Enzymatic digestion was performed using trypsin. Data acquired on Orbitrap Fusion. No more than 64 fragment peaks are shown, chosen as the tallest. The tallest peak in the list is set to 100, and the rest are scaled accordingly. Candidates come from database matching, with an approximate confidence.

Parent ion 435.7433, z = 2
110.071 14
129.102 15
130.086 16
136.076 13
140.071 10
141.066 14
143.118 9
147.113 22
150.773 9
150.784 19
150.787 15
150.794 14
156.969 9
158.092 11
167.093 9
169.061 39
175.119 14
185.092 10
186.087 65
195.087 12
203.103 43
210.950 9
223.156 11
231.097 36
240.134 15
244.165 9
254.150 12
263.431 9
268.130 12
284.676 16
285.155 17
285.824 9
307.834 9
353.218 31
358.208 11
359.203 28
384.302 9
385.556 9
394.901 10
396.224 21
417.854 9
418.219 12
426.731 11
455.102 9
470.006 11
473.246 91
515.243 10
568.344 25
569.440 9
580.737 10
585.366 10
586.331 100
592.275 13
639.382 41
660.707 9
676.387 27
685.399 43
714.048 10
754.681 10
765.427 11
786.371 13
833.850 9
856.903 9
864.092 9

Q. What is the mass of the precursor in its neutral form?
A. By the relation M = (m/z − 1.00728) × 2, M is 869.472 Da.

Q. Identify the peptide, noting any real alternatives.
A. ANVINPSR
ID confidence: near certain

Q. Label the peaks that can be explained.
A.
  158.092 a2
  169.061 b2-NH3
  175.119 y1
  186.087 b2
  268.130 b3-NH3
  285.155 b3
  359.203 y3
  473.246 y4
  586.331 y5
  685.399 y6

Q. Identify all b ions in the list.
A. b2 and b3.

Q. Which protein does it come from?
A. Translation initiation factor eIF2B subunit alpha (CHLRE_16g687518v5, A0A2K3CW67), residues 296 to 303.

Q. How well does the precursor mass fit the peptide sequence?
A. Since the calculated m/z is 435.7432, the error works out to +0.2 ppm.